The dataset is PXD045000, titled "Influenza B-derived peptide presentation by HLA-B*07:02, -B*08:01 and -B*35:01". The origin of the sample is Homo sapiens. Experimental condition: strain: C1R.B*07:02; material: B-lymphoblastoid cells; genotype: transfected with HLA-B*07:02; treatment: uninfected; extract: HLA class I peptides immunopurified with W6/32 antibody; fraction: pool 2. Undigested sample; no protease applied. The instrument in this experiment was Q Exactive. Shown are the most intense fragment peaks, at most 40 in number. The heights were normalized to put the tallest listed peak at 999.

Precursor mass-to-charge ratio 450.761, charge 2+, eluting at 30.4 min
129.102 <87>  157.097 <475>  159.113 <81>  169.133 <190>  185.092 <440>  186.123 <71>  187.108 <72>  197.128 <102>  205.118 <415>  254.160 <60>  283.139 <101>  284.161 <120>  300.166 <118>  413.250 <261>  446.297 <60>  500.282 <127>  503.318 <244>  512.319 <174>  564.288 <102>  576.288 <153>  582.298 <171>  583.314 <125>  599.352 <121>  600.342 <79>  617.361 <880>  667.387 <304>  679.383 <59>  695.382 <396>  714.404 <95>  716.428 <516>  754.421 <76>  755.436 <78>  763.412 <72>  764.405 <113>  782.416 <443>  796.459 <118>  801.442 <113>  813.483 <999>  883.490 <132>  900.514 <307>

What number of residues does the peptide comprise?
Residues: 9.

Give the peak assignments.
205.118  y2 +SV
446.297  y4 +KL
503.318  y5 +G
617.361  y6 +N
716.428  y7 +V
813.483  y8 +P
185.092  b2 +SP
284.161  b3 +V
583.314  b6 +NGK
187.108  y2-H2O
599.352  y6-H2O
796.459  y8-NH3
679.383  b7-NH3
157.097  a2
900.514  p
169.133  int PV-CO
186.123  int GK
197.128  int PV
300.166  int NGK
413.250  int NGKL

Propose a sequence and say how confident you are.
{"SPVNGKLSV": "99%"}

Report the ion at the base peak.
The peak at m/z 813.483 is the ion y8, which here means the last 8 residues (PVNGKLSV), charge 1+.

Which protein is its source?
Cyclic AMP-dependent transcription factor ATF-6 alpha (ATF6, P18850), residues 280 to 288.

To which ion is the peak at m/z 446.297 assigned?
Ion: y4. m/z: 446.297. Corresponds to the last 4 residues (KLSV), charge 1+.